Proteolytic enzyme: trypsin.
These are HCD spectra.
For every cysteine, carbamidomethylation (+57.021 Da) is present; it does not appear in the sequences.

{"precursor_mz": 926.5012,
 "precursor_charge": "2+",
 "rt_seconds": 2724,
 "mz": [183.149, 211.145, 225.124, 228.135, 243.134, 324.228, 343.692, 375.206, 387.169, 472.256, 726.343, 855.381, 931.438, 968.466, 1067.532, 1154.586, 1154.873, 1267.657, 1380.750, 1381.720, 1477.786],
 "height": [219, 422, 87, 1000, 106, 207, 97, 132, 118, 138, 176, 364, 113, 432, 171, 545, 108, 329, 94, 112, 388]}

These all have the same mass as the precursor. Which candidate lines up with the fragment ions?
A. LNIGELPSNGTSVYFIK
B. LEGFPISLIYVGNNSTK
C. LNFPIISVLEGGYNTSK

LNFPIISVLEGGYNTSK, choice C. How many b and y ions match? 1 for A, 1 for B and 11 for C.

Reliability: 99%
Peaks accounted for:
726.343 y7
855.381 y8
968.466 y9
1067.532 y10
1154.586 y11
1267.657 y12
1380.750 y13
1477.786 y14
228.135 b2
375.206 b3
472.256 b4
183.149 int PI-CO
211.145 int PI
225.124 int LE-H2O
243.134 int LE
324.228 int PII